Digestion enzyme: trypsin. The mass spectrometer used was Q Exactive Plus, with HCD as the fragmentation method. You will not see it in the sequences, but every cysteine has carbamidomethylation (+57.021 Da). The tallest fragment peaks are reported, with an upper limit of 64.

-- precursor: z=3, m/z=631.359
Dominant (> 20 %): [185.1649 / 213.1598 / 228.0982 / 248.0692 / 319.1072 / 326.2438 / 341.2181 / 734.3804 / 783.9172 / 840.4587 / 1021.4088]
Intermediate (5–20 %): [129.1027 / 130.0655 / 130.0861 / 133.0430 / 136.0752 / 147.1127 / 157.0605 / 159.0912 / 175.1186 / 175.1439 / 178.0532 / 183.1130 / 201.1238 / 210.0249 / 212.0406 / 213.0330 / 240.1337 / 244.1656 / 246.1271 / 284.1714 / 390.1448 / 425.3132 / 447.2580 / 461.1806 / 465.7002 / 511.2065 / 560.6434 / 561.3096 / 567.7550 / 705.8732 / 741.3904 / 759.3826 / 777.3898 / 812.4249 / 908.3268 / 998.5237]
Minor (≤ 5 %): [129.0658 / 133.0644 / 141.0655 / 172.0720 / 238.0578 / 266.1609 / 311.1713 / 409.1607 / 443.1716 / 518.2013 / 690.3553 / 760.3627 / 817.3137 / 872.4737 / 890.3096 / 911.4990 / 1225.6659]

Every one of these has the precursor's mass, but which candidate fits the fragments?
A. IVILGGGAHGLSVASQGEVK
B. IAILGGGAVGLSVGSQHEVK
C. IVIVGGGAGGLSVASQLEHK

C, sequence IVIVGGGAGGLSVASQLEHK. Matched b and y ions: 5 for A, 2 for B and 14 for C.

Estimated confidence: 0.99
Ion assignments: int(GA) 129.0658, y1-H2O 129.1027, y1-NH3 130.0861, y1 147.1127, int(GGG) 172.0720, int(LS-H2O) 183.1130, a2 185.1649, int(LS) 201.1238, b2 213.1598, y2-H2O 266.1609, y2 284.1714, b3 326.2438, b4 425.3132, y18^3 560.6434, y15^2 705.8732, y16^2 734.3804, y6 741.3904, y17^2 783.9172, y7 812.4249, y18^2 840.4587, y8 911.4990, y9 998.5237, y12 1225.6659